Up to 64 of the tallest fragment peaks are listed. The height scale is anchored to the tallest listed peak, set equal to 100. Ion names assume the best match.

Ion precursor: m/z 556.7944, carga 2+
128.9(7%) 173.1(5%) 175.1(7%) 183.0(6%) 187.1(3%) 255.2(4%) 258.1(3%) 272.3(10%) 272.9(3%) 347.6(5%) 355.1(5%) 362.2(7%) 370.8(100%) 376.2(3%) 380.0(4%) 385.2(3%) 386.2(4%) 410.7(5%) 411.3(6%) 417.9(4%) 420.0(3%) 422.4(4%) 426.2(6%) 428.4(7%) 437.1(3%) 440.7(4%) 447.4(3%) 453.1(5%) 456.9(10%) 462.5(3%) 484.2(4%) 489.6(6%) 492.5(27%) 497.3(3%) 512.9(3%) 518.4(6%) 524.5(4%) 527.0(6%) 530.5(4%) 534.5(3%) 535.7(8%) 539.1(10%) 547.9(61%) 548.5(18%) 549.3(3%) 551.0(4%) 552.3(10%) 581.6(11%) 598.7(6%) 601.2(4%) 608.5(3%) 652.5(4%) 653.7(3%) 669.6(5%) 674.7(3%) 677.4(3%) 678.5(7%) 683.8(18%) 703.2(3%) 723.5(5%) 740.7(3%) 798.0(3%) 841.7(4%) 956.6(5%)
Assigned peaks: y1 = 175.1; y2 = 272.3; y3 = 428.4; y6 = 669.6; y7 = 740.7; y7 2+ = 370.8; y9 2+ = 456.9; y10 2+ = 492.5; b3 = 258.1; y2-NH3 = 255.2; y3-NH3 = 411.3; y4-NH3 = 524.5; y5-NH3 = 581.6; y6-NH3 = 652.5; y7-NH3 = 723.5; b4-H2O = 355.1; b5-H2O = 426.2; b6-H2O = 497.3; a2 = 173.1; precursor-H2O 2+ = 547.9
Rank 1: EAGDAAGLRPR
Confidence: 0.99
Theoretical neutral mass: 1111.5734 Da | Error: +0.7 ppm | Bond coverage: 8 of 10 | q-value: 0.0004 | Observed mass: 1111.574 Da | Stretches of unproven order: A6-L8

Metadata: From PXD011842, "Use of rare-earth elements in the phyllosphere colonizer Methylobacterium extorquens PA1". This one is from Methylorubrum extorquens PA1. Sample conditions: strain: PA1; material: bacterial cells. Peptides were generated by digestion with trypsin. Which instrument and fragmentation? Orbitrap Fusion and HCD. Fragment masses are of low resolution, good to about 0.5 m/z.